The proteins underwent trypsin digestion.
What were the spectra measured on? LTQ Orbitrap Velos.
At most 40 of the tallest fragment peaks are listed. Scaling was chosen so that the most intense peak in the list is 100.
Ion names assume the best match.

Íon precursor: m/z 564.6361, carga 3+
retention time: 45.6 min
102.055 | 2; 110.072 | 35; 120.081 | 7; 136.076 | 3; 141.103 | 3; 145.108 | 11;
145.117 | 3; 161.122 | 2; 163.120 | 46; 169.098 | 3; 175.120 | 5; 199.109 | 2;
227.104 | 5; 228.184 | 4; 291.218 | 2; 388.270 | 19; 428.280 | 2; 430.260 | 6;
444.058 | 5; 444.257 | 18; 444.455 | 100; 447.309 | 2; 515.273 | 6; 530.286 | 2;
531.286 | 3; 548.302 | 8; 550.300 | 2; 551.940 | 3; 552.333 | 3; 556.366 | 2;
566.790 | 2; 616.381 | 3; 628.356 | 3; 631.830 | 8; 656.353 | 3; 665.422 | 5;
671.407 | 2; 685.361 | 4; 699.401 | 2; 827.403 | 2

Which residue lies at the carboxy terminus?
K (lysine).

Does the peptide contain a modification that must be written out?
Reportable modification: yes; an iTRAQ 4-plex tag on the N-terminus, carbamidomethylation on C9 and an iTRAQ 4-plex tag on K11.

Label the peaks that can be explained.
102.055 immonium E, 110.072 immonium H, 145.108 whole tag, 291.218 y1, 388.270 y2, 430.260 b2, 548.302 y3, 631.830 y9(2+), 656.353 b4, 685.361 y4

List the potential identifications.
(+144.10)-WVPEITHHC(+57.02)PK(+144.10) (prob. 99%)

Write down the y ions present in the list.
y1, y2, y3, y4 and y9.

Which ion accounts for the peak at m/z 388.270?
Ion y2 is the peak at m/z 388.270: the last 2 residues (PK), charge 1+.

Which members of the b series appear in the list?
b2 and b4.